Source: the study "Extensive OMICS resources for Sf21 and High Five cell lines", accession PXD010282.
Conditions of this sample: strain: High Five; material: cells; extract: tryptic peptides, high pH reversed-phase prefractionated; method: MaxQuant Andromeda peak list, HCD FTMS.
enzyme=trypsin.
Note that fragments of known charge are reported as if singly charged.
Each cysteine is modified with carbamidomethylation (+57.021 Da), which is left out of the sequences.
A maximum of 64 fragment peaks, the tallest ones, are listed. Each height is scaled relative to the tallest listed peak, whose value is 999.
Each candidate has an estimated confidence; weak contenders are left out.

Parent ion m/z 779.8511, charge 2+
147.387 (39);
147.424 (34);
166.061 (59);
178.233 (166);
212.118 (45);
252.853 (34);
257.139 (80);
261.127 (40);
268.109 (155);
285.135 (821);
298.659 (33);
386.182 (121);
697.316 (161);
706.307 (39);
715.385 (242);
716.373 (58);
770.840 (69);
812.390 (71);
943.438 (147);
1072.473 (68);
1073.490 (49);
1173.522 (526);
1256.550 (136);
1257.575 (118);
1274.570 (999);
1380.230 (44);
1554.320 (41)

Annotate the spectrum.
1274.57  y11
285.14  b2
1173.52  y10
697.32  y12-H2O 2+
943.44  y8
1256.55  y11-H2O
386.18  b3
257.14  a2
812.39  y7
770.84  precursor-H2O 2+
1072.47  y9

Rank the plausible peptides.
- FHTTEMVNSSYSR, very high, 99%

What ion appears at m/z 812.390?
m/z 812.390: y7, the last 7 residues (VNSSYSR), charge 1+.

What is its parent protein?
Acyl-coenzyme A oxidase (LOC113508797, A0A7E5X5H0, Trichoplusia ni), residues 85 to 97.